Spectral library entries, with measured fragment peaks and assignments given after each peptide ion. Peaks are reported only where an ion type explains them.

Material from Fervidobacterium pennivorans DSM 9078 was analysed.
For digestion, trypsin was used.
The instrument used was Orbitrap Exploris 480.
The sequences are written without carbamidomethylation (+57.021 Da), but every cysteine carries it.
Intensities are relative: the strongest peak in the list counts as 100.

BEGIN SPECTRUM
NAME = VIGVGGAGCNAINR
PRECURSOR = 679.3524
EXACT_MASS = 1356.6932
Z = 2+
129.102 = 29% GV-CO internal;
133.042 = 3% immonium C(cam);
157.097 = 6% GV internal;
171.111 = 3% IG internal;
175.119 = 14% y1;
185.165 = 66% a2;
213.159 = 33% b2;
214.119 = 4% GVG internal;
228.133 = 8% IN internal;
270.181 = 46% b3;
285.154 = 6% VGGA internal;
289.162 = 9% y2;
327.201 = 4% IGVG internal;
402.243 = 6% y3;
403.135 = 3% AGCN internal;
473.282 = 5% y4;
495.230 = 6% y10^2;
587.323 = 6% y5;
670.354 = 5% precursor-H2O^2;
747.353 = 6% y6;
804.375 = 29% y7;
875.417 = 9% y8;
932.442 = 21% y9;
972.419 = 6% y10-NH3;
989.455 = 100% y10;
1088.526 = 8% y11;
1128.520 = 4% y12-NH3;
1145.543 = 63% y12
END SPECTRUM
Conf.: 0.99

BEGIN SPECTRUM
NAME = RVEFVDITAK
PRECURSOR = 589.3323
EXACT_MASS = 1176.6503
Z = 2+
120.081 = 32% immonium F;
129.102 = 85% y1-H2O;
130.086 = 30% y1-NH3;
147.113 = 60% y1;
200.139 = 9% y2-H2O;
218.150 = 39% y2;
319.198 = 20% y3;
432.282 = 17% y4;
471.755 = 7% b8-H2O^2;
480.761 = 9% b8^2;
532.293 = 7% b4;
631.357 = 12% b5;
729.357 = 8% b6-NH3;
746.383 = 100% b6;
859.468 = 28% b7;
932.518 = 10% a8;
942.504 = 17% b8-H2O;
960.515 = 25% b8;
1003.555 = 17% y9-H2O;
1031.551 = 20% b9
END SPECTRUM
Conf.: 0.99

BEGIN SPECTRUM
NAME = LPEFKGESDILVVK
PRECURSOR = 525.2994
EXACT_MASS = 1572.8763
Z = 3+
120.081 = 12% immonium F;
129.102 = 100% y1-H2O;
130.086 = 32% y1-NH3;
147.113 = 61% y1;
183.149 = 15% a2;
185.164 = 6% LV-CO internal;
199.108 = 27% PE-CO internal;
211.144 = 9% b2;
213.160 = 6% LV internal;
227.102 = 36% PE internal;
228.170 = 8% y2-H2O;
246.181 = 41% y2;
276.169 = 15% FK internal;
345.249 = 20% y3;
374.170 = 15% PEF internal;
458.336 = 17% y4;
487.604 = 78% y13^3;
502.243 = 28% b9^2;
544.321 = 15% y10^2;
558.778 = 18% b10^2;
571.420 = 13% y5;
617.855 = 25% y11^2;
673.370 = 18% y12-H2O^2;
682.382 = 17% y12^2;
686.447 = 7% y6;
730.901 = 32% y13^2;
773.475 = 13% y7;
902.526 = 4% y8;
959.539 = 46% y9;
1003.471 = 27% b9;
1087.632 = 12% y10;
1116.554 = 26% b10
END SPECTRUM
Conf.: 0.99